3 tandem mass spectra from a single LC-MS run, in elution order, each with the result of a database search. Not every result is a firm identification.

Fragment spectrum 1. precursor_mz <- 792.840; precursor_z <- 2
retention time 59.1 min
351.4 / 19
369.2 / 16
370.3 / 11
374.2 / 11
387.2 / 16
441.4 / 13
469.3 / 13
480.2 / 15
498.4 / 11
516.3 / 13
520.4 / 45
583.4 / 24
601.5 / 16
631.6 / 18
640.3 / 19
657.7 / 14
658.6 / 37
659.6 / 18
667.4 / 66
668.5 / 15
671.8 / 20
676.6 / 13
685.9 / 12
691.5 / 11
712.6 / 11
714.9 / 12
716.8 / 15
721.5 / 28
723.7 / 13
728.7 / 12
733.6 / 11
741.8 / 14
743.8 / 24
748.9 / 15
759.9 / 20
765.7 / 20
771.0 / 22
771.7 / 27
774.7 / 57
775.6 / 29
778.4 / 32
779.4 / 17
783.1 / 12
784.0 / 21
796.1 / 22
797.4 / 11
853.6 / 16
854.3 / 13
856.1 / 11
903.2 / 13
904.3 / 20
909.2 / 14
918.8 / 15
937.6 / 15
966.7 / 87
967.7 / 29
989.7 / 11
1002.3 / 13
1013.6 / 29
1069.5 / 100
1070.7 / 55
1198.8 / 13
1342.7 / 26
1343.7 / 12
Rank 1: ELGSECGIEFDEEK (confidence 90%)
Organism: Homo sapiens
Ion assignments:
- 520.4: y(4)
- 667.4: y(5)
- 966.7: y(8)
- 1069.5: y(9)
- 1342.7: y(12)
- 671.8: y(12)++
- 728.7: y(13)++
- 387.2: b(4)
- 516.3: b(5)
- 778.4: y(6)-H2O
- 369.2: b(4)-H2O
- 498.4: b(5)-H2O
- 601.5: b(6)-H2O
- 784.0: parent-H2O++
- 668.5: y(5) M+1
- 779.4: y(6)-H2O M+1
- 967.7: y(8) M+1
- 1070.7: y(9) M+1
- 1343.7: y(12) M+1

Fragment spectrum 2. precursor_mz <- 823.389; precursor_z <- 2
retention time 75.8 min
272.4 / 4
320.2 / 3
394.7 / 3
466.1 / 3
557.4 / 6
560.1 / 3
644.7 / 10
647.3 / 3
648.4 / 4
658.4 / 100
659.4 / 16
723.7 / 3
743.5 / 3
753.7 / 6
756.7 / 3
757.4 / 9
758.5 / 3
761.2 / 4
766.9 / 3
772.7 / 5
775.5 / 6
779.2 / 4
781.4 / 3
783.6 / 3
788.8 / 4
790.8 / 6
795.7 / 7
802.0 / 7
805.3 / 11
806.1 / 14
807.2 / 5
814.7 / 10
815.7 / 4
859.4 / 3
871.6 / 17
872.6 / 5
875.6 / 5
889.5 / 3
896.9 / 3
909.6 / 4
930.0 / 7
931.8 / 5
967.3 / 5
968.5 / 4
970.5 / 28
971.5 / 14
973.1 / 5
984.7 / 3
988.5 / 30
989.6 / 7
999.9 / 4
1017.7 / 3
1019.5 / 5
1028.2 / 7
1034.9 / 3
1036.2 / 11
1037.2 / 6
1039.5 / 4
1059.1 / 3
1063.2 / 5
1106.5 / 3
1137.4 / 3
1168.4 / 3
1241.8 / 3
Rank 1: M[+15.9949]EGNPICVQIPWDK (confidence 60%)
Ion assignments:
- 658.4: y(5) or b(6)
- 970.5: b(9)-H2O or y(8)-H2O
- 988.5: y(8) or b(9)
- 814.7: parent-H2O++

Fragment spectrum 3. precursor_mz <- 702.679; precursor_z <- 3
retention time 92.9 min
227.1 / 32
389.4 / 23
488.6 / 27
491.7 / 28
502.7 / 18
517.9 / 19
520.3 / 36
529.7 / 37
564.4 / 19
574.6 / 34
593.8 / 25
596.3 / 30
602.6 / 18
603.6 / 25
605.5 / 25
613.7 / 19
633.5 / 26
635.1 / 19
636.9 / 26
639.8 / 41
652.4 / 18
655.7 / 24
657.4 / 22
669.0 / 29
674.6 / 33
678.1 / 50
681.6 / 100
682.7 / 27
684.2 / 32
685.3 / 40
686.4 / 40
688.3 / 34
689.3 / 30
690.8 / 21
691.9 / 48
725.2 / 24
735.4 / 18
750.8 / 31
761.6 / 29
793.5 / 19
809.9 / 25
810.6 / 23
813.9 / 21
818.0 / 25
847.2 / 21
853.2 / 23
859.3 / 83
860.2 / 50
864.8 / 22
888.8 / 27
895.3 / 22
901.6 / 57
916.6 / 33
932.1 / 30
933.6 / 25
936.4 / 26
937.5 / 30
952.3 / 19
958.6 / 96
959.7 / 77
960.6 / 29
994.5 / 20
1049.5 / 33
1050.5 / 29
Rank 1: MVMESGDWLVGGDLQVLEK (confidence 90%)
Intensity explained: 23%; Organism: Homo sapiens; Stretches of unproven order: M1-W8, G12-Q15, L17-K19
Ion assignments:
- 389.4: y(3)
- 488.6: y(4)
- 901.6: y(8)
- 958.6: y(9)
- 529.7: y(10)++
- 936.4: b(8)
- 1049.5: b(9)
- 574.6: b(10)++
- 603.6: b(11)++
- 809.9: b(15)++
- 859.3: b(16)++

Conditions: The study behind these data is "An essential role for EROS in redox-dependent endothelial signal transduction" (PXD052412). Organism of origin: Homo sapiens. Recorded for this sample: strain: HUVEC; material: cells. Protease used: trypsin. Spectra from LTQ Orbitrap Elite, fragmentation method CID. The fragment scans are low resolution (about ±0.5 m/z).